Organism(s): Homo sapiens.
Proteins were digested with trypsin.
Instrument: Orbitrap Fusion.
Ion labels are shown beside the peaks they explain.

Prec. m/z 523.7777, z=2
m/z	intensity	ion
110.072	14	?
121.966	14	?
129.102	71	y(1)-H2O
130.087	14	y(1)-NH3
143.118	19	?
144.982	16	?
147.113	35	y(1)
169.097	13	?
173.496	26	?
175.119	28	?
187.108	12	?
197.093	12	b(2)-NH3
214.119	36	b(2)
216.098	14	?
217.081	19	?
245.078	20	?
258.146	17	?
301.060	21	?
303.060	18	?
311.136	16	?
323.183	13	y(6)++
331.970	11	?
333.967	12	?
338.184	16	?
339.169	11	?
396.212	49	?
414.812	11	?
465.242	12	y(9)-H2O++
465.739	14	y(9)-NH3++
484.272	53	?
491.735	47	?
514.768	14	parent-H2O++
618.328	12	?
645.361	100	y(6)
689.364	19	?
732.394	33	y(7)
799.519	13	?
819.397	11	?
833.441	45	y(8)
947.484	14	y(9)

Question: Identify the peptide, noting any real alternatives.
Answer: VNTSPSVNTK, probability 0.99

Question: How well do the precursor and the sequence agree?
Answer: Error in ppm: +0.4 (calculated m/z 523.7775).

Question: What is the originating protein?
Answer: Zinc finger protein 608 (ZNF608, Q9ULD9), residues 1399 to 1408.